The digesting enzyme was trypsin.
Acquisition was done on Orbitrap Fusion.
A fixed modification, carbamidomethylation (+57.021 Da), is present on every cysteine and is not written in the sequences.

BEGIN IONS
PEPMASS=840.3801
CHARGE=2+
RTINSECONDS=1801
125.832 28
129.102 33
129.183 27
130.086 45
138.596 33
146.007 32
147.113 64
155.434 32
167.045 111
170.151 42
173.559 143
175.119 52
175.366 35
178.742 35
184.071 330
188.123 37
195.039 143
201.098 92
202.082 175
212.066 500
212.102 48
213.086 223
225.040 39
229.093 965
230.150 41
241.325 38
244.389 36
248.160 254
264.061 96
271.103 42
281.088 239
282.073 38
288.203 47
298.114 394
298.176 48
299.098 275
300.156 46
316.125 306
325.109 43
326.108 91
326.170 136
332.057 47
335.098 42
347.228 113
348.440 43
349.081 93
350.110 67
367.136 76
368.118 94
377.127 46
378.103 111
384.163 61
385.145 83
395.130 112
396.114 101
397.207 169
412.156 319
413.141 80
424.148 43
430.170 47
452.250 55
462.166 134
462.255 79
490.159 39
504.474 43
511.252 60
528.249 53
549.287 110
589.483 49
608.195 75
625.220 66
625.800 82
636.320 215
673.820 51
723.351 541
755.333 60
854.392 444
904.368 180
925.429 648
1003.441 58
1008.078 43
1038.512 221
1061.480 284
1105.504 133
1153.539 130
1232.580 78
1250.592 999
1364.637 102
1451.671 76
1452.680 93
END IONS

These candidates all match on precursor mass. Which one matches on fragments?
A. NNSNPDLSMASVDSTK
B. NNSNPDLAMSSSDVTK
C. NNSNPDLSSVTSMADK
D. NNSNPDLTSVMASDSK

Answer B: NNSNPDLAMSSSDVTK. For the b and y ions, the match counts are 15 for A, 19 for B, 12 for C and 12 for D.

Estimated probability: 99%
Peak annotations:
mz,ion
129.10,y(1)-H2O
130.09,y(1)-NH3
147.11,y(1)
184.07,int NS-H2O
201.10,a(2)
202.08,int NS
212.07,b(2)-NH3
212.10,int NP
213.09,int PD
229.09,b(2)
230.15,y(2)-H2O
248.16,y(2)
298.11,b(3)-H2O
299.10,b(3)-NH3
300.16,int DLA
316.13,b(3)
326.17,int PDL
347.23,y(3)
377.13,int SSSD
397.21,int PDLA
412.16,b(4)-H2O
413.14,b(4)-NH3
430.17,b(4)
462.26,y(4)
511.25,y(10)-NH3²⁺
528.25,int PDLAM
549.29,y(5)
625.22,b(6)-NH3
625.80,y(12)²⁺
636.32,y(6)
673.82,y(13)-H2O²⁺
723.35,y(7)
755.33,b(7)
854.39,y(8)
925.43,y(9)
1038.51,y(10)
1153.54,y(11)
1232.58,y(12)-H2O
1250.59,y(12)
1364.64,y(13)
1451.67,y(14)
1452.68,y(14) 13C